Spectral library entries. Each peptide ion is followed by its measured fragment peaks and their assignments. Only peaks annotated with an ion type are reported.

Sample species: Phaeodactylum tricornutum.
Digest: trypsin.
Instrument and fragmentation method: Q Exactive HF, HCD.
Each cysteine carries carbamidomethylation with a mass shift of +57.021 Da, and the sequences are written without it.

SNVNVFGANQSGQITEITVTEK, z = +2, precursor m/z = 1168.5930
120.0808 7 imm(F)
129.1023 16 y1-H2O
147.1127 32 y1
185.0548 12 b2-NH3
186.1235 28 int(NV-CO)
202.0823 100 b2
214.1183 55 int(NV)
243.1068 8 int(NQ)
258.1444 10 y2-H2O
276.1553 9 y2
284.1265 7 b3-NH3
301.1501 43 b3
328.1613 7 int(NVN)
377.2017 72 y3
398.1704 14 b4-NH3
415.1909 52 b4
427.2288 10 int(NVNV)
476.2717 10 y4
497.2338 33 b5-NH3
514.2617 51 b5
577.3212 64 y5
690.4066 15 y6
920.4841 30 y8
1033.5737 13 y9
1305.6874 33 y12
1547.7969 10 y14
1822.8903 9 y17
Match probability: 0.99

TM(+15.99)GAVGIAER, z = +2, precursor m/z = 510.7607
102.0551 8 imm(E)
158.0931 7 y1-NH3
175.1188 88 y1
185.0911 23 b2-CH4SO
242.1122 6 b3-CH4SO
249.0918 8 b2
285.1543 12 int(GAVG)
287.1354 8 y2-NH3
375.1964 7 y3
545.3065 50 y5
644.3695 38 y6
715.4017 7 y7
772.4303 100 y8
Match probability: 0.99

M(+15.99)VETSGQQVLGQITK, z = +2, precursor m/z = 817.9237
101.0714 10 imm(Q)
102.0555 31 imm(E)
129.1022 39 y1-H2O
130.0865 24 y1-NH3
147.1129 35 y1
183.1135 21 b2-CH4SO
219.1160 100 a2
230.1501 18 y2-H2O
247.1108 49 b2
248.1606 51 y2
273.1198 6 int(SGQ)
299.1720 7 int(LGQ)
312.1551 16 b3-CH4SO
314.1429 4 int(GQQ)
361.2442 12 y3
374.1645 4 int(TSGQ)
376.1531 45 b3
546.3245 41 y5
659.4105 32 y6
758.4741 5 y7
869.5022 5 y8-NH3
1071.6075 13 y10
1158.6414 13 y11
1259.6871 15 y12
1388.7378 11 y13
Match probability: 0.99